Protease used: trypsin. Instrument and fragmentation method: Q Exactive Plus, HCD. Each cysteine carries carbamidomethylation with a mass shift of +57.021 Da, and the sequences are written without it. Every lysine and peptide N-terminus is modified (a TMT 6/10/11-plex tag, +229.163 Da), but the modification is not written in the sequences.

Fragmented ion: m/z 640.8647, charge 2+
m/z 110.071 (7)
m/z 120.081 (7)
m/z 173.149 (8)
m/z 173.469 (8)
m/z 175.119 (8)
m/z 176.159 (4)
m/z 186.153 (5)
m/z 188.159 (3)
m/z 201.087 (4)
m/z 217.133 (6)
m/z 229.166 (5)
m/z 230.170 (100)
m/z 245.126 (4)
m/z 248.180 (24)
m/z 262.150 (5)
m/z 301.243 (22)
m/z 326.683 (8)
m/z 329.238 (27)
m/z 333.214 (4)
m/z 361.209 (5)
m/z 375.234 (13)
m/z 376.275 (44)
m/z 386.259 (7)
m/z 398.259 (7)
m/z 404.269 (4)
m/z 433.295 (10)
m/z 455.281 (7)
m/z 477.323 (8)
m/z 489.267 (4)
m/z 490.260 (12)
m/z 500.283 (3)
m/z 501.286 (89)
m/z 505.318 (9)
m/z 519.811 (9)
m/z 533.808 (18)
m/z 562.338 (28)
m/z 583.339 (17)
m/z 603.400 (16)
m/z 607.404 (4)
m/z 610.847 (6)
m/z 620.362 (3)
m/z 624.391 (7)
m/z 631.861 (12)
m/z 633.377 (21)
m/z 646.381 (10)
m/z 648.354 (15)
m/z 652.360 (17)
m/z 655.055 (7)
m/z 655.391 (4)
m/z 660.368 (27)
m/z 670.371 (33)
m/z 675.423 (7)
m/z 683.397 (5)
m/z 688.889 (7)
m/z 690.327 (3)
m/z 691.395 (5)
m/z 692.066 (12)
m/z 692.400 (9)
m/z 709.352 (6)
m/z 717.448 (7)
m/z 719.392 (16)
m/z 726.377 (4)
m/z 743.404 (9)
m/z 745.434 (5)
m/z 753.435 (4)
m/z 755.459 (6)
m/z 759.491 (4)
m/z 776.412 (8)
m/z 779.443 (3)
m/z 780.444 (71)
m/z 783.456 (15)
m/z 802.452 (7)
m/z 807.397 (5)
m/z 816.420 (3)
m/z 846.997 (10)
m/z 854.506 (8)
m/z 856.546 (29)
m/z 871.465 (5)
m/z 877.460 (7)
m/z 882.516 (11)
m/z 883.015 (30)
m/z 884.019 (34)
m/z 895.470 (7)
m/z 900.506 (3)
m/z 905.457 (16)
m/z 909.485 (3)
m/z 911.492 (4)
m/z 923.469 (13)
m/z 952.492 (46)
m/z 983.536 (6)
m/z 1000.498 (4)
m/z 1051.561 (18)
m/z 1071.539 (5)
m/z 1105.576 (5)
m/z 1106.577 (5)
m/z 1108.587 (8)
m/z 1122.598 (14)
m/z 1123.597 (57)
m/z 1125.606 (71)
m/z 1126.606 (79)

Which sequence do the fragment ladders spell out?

Neutral precursor mass: 1279.715 Da, from m/z 640.8647 at charge 2+.

y ladder from the C-terminus, baseline water + proton = 19.018:
y1 376.275: +357.257 = K(+229.16)
y2 505.318: +129.043 = E
y3 562.338: +57.020 = G
y4 633.377: +71.039 = A
y5 780.444: +147.067 = F
y6 895.470: +115.026 = D
y7 952.492: +57.022 = G
The gap from the last y ion to the whole peptide (MH+) is 328.23, which corresponds to V with the terminal +229.16

b ions read from the N-terminal end; the starting point is a proton (1.007):
b1 329.238: +328.231 = V with the terminal +229.16
b2 386.259: +57.021 = G
b3 501.286: +115.027 = D
b4 648.354: +147.068 = F
b5 719.392: +71.038 = A
b6 776.412: +57.020 = G
b7 905.457: +129.045 = E
Interval from the last b ion to the full peptide (MH+ less H2O): 357.25 = K(+229.16)

The assignment is VGDFAGEK, and calculation gives its mass as 1279.718 Da.

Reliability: very strong
Assigned peaks:
* 376.28 = y1 +K
* 505.32 = y2 +E
* 562.34 = y3 +G
* 633.38 = y4 +A
* 780.44 = y5 +F
* 895.47 = y6 +D
* 952.49 = y7 +G
* 329.24 = b1 +V
* 386.26 = b2 +G
* 501.29 = b3 +D
* 648.35 = b4 +F
* 719.39 = b5 +A
* 776.41 = b6 +G
* 905.46 = b7 +E
* 877.46 = y6-18
* 301.24 = a1
* 620.36 = a4
* 691.40 = a5
* 631.86 = p-18(2+)
* 120.08 = imm(F)
* 230.17 = cleaved tag